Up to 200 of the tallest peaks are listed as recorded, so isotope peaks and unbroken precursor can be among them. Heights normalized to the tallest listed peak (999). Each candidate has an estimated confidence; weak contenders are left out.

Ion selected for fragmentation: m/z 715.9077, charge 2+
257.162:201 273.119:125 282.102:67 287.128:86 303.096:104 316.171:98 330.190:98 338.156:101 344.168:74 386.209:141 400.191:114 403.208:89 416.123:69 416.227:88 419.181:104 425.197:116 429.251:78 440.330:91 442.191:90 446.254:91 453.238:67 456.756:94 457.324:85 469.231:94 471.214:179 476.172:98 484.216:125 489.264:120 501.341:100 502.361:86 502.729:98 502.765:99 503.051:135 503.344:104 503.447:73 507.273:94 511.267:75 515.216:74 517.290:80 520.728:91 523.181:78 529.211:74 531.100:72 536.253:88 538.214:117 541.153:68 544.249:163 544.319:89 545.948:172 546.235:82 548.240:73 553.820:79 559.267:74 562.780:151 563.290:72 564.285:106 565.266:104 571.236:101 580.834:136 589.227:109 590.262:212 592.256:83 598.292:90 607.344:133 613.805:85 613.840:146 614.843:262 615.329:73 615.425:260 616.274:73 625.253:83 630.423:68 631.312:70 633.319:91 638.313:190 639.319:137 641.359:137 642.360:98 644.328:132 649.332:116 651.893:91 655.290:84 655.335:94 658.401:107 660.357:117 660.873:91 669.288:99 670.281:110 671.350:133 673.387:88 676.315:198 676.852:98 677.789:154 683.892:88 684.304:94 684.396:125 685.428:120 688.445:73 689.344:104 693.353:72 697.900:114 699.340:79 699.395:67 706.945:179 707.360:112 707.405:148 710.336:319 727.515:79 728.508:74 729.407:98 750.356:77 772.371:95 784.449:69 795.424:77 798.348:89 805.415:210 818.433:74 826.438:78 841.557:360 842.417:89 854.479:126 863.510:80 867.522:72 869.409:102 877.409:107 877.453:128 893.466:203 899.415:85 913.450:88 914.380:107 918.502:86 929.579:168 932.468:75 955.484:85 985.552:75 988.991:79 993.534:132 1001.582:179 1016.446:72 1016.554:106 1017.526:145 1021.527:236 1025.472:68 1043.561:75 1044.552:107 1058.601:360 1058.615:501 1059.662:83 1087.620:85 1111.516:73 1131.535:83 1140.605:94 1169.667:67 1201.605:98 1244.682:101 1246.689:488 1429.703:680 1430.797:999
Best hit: IASTGC[+57.0215]NLLLIQK
Confidence: 90%
Modified residues: carbamidomethylation on C6; Monoisotopic mass: 1429.7963 Da; Explained intensity: 13%; Backbone bonds with an ion: 7 of 12; Source protein: T-complex protein 1 subunit delta (PBANKA_1134100, A0A509ALA2); Protein's organism: Plasmodium berghei; Stretches of unproven order: I1-A2, S3-T4, I11-K13
Interpreted peaks: 501.341 -> y4; 727.515 -> y6; 841.557 -> y7; 1001.582 -> y8; 1058.601 -> y9; 1246.689 -> y11; 590.262 -> b6; 1043.561 -> b10; 257.162 -> y2-H2O; 614.843 -> y11-H2O^2; 615.329 -> y11-NH3^2; 913.450 -> b9-NH3; 707.405 -> precursor-NH3^2

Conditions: The sample was digested using trypsin. Spectra were acquired on timsTOF Pro.